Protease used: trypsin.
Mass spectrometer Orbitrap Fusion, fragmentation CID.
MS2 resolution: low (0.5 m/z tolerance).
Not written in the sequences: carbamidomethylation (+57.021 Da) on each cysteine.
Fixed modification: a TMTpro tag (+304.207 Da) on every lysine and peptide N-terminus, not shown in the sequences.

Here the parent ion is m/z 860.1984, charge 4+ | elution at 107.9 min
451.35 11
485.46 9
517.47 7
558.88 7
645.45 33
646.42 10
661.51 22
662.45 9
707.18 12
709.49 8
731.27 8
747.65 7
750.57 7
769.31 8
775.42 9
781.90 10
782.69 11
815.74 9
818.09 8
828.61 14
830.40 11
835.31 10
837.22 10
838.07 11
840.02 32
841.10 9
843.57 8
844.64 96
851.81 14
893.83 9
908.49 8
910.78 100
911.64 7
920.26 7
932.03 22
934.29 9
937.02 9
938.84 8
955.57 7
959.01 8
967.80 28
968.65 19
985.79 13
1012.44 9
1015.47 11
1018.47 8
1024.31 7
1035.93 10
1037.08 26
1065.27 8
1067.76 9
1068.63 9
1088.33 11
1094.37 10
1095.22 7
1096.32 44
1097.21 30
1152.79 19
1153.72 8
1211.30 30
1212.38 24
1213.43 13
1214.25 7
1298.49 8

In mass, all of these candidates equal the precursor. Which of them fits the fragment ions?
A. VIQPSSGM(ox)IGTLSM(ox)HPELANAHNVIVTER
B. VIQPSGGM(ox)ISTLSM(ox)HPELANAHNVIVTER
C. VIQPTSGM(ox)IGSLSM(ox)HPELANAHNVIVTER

Which one? C, VIQPTSGM(ox)IGSLSM(ox)HPELANAHNVIVTER.

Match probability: 98%
Peak assignments: 830.40: y7 | 781.90: y14^2+ | 1024.31: y18^2+ | 1067.76: y19^2+ | 1096.32: y20^2+ | 731.27: y20^3+ | 818.09: y22^3+ | 1298.49: y24^2+ | 932.03: y26^3+ | 517.47: b2 | 645.45: b3 | 843.57: b5 | 938.84: b15^2+ | 908.49: b23^3+ | 967.80: y17^2+ or y8 | 1152.79: y10 or y21^2+ | 646.42: b3 isotope